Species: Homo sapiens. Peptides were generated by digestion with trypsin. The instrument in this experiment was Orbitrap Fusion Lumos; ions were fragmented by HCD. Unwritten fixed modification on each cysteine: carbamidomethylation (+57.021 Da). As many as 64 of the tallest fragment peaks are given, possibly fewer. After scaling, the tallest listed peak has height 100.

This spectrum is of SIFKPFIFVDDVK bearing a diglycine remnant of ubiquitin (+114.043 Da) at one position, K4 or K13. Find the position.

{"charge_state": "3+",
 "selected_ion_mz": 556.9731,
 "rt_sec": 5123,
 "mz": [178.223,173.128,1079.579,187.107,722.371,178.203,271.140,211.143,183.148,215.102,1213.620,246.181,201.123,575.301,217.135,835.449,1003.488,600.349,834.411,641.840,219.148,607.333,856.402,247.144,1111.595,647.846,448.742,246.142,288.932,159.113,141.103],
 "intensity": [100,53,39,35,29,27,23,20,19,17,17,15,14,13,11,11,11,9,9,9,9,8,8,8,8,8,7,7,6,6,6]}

Take y2 at 246.181, y6 at 722.371 and y9 at 1079.579: this evidence fits K4 and not K13. site: K4 | peptide: SIFK(gg)PFIFVDDVK.

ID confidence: 99%
Fragment annotation: a2 173.128; b2 201.123; y2 246.181; y5 575.301; int. IFK(gg)P 600.349; y6 722.371; y7 835.449; y9 1079.579